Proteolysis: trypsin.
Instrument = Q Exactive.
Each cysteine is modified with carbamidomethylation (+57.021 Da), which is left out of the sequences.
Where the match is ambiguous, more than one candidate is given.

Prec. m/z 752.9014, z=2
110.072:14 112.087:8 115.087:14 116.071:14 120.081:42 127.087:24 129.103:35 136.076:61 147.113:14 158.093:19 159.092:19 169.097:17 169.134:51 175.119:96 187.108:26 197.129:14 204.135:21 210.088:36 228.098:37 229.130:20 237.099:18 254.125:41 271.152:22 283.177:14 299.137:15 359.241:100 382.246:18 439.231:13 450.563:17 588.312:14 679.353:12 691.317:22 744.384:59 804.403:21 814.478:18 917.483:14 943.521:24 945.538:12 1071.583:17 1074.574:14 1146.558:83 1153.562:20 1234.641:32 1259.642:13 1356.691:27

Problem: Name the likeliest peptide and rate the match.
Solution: NRYQELINDIAR
Confidence: confident

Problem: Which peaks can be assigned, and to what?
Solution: 175.119 [y1] | 359.241 [y3] | 588.312 [y5] | 814.478 [y7] | 943.521 [y8] | 1071.583 [y9] | 1234.641 [y10] | 271.152 [b2] | 691.317 [b5] | 804.403 [b6] | 917.483 [b7] | 1146.558 [b9] | 1259.642 [b10] | 158.093 [y1-17] | 229.130 [y2-17] | 254.125 [b2-17] | 744.384 [precursor-17(2+)] | 112.087 [R-17 immonium] | 136.076 [Y immonium]

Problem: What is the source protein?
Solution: Ras GTPase-activating-like protein IQGAP1 (IQGAP1, A0A3Q2HXB2), residues 1668 to 1679; the same sequence is also encoded elsewhere (other genes: 1).

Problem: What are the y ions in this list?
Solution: y1, y3, y5, y7, y8, y9 and y10.

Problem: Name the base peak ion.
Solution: That's y3 at m/z 359.241, in other words the last 3 residues (IAR), charge 1+.